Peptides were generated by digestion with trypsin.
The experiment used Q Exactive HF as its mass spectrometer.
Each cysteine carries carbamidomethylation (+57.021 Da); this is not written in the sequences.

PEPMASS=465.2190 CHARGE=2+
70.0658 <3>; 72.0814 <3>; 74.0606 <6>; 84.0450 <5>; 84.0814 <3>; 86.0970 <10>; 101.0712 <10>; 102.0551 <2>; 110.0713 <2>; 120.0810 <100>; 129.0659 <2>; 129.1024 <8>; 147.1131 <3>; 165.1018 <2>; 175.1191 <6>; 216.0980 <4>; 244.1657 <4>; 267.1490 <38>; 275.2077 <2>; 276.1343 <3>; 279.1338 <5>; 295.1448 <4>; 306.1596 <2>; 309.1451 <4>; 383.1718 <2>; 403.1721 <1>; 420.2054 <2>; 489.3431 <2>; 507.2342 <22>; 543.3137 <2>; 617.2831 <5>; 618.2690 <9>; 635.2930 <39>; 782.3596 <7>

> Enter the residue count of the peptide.
It contains 7 residues.

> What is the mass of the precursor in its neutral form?
The expression (m/z − 1.00728) × 2 evaluates to 928.423 Da.

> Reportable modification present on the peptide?
No reportable modification.

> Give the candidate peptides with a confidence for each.
FFQSNMR
Confidence: 99%

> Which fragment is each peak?
immonium Q-NH3 at 84.0450; immonium Q at 101.0712; immonium F at 120.0810; y1 at 175.1191; QS internal at 216.0980; a2 at 267.1490; FQ internal at 276.1343; b2 at 295.1448; y2 at 306.1596; y5-H2O^2+ at 309.1451; y6-NH3^2+ at 383.1718; y3-NH3 at 403.1721; y3 at 420.2054; y4 at 507.2342; y5-H2O at 617.2831; y5-NH3 at 618.2690; y5 at 635.2930; y6 at 782.3596

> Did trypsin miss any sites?
No missed cleavages.

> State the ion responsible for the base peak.
The m/z 120.0810 peak is immonium F, meaning the immonium ion of phenylalanine.

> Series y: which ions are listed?
y1, y2, y3, y4, y5 and y6.

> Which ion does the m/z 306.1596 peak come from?
The peak at m/z 306.1596 comes from y2, that is, the last 2 residues (MR), charge 1+.